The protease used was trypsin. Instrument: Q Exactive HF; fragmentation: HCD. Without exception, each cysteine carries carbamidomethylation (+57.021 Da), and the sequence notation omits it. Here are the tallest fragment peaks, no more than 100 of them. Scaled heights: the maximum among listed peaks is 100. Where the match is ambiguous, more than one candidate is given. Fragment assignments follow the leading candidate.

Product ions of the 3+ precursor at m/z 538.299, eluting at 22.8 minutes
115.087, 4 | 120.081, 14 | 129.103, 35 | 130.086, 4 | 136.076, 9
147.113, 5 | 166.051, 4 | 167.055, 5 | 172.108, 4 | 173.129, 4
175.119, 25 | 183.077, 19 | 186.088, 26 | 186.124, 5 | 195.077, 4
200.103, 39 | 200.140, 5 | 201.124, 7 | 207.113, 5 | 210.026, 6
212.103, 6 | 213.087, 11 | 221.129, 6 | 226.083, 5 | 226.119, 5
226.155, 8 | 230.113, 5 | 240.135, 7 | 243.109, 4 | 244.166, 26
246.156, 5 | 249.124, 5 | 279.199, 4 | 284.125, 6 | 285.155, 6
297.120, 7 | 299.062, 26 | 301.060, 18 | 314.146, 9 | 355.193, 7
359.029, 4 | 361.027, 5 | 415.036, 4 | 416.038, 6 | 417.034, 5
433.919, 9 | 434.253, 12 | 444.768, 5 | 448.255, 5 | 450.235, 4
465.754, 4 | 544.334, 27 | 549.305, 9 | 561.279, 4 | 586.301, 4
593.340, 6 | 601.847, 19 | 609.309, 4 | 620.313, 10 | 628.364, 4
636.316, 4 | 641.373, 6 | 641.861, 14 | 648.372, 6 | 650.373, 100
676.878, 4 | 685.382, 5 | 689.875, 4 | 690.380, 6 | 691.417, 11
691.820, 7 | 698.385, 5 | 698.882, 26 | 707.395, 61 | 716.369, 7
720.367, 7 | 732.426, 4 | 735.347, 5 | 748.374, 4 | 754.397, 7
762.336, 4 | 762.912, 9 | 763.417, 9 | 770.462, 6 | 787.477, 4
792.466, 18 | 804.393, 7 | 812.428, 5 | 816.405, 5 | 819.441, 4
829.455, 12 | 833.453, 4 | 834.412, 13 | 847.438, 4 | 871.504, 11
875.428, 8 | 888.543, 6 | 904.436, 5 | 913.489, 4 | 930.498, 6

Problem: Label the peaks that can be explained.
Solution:
ion	m/z
y1	175.119
y4^2	279.199
y6	787.477
y7^2	444.768
y9^2	544.334
y10^2	601.847
y11^2	650.373
y11^3	433.919
y12^2	707.395
b2	200.103
b3	314.146
y7-NH3	871.504
y10-NH3^2	593.340
y11-H2O^2	641.373
y11-NH3^2	641.861
y12-H2O^2	698.385
y12-NH3^2	698.882
y13-NH3^2	762.912
b2-NH3	183.077
b3-NH3	297.120
a2	172.108
internal-AK	200.140
internal-NP	212.103
internal-PD	213.087
internal-QN	243.109
internal-PDA	284.125
y11^3 M+1	434.253
y13-NH3^2 M+1	763.417

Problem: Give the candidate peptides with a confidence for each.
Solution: AQNPDAKTTELIRR (99%)